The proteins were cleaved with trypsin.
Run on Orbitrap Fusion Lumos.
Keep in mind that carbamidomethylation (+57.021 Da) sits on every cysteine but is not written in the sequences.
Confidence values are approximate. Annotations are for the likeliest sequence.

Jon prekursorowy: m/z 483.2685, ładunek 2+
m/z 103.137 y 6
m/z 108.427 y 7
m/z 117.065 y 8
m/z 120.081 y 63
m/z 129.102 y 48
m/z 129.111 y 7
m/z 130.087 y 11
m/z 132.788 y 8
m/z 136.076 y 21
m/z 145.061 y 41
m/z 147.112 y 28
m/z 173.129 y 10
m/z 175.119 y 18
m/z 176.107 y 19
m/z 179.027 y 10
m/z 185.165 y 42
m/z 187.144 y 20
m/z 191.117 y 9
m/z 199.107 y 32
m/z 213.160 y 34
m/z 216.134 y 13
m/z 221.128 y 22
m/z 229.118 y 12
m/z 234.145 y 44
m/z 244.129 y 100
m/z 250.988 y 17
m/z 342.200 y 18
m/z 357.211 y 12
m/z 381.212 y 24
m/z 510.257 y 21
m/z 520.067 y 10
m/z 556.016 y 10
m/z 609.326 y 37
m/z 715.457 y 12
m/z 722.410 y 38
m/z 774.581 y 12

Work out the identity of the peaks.
117.065 a2+, 120.081 imm F, 129.102 y1-H2O+, 130.087 y1-NH3+, 145.061 b2+, 147.112 y1+, 185.165 internal VL-CO, 213.160 internal VL, 216.134 a3+, 229.118 internal VE, 234.145 y2+, 244.129 b3+, 342.200 internal LVE, 357.211 b4+, 381.212 y3+, 510.257 y4+, 609.326 y5+, 722.410 y6+

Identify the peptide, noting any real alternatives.
SGVLVEFSK, 99%

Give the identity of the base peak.
At m/z 244.129 the ion is b3+, which denotes the first 3 residues (SGV), charge 1+.